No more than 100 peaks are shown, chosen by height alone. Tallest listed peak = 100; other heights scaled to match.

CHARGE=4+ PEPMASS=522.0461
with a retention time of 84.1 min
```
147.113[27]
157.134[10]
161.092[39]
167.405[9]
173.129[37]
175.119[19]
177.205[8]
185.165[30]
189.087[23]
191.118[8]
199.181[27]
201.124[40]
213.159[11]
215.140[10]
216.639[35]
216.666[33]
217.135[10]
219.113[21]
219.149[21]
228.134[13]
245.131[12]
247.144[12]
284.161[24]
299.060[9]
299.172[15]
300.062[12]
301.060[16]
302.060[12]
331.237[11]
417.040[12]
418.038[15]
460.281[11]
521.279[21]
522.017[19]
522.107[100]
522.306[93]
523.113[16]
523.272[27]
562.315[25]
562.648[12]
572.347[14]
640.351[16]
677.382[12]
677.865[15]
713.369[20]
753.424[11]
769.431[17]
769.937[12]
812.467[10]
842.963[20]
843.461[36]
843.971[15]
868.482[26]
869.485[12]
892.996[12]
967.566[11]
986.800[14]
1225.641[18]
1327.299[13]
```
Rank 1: TSLVFALKEEVGTLHEALK 99%
Elemental formula: C95H157N23O29; Calculated mass: 2084.1518 Da; Explained intensity: 29%; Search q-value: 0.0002; Precursor neutral mass: 2084.155 Da; Stretches of unproven order: T1-S2, L3-V4, A6-L7, G12-L14, A17-L18
Marked peaks: 147.113 = y1+, 331.237 = y3+, 460.281 = y4+, 299.172 = y5++, 868.482 = y8+, 967.566 = y9+, 1225.641 = y11+, 677.382 = y12++, 769.431 = y14++, 842.963 = y15++, 562.315 = y15+++, 189.087 = b2+, 284.161 = b3-H2O+, 161.092 = a2+, 562.648 = y15+++ M+1, 769.937 = y14++ M+1, 843.461 = y15++ M+1, 869.485 = y8+ M+1

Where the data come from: Protein digestion was performed with trypsin. Precursors were fragmented using HCD; instrument: Q Exactive HF-X.